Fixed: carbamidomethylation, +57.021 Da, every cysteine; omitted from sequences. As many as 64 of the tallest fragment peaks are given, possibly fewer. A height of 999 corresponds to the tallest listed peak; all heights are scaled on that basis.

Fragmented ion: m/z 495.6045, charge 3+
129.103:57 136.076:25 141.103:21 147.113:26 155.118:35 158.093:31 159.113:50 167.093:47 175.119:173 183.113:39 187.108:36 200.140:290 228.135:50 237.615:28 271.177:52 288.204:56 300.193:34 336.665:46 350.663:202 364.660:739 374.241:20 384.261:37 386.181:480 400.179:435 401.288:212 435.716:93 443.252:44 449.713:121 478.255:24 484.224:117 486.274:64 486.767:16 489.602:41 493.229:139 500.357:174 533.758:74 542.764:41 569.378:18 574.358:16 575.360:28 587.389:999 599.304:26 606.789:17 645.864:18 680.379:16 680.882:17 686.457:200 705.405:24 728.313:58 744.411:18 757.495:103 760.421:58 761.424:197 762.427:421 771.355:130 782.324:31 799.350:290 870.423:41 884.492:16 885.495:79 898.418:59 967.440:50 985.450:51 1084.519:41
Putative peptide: unassigned

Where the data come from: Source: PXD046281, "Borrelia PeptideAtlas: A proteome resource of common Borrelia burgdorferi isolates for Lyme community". The specimen is from Borreliella burgdorferi. The sample: run type: fraction series; strain: B31-5A4; extract: total proteome, high pH reversed-phase fractionation; fraction: fraction 14.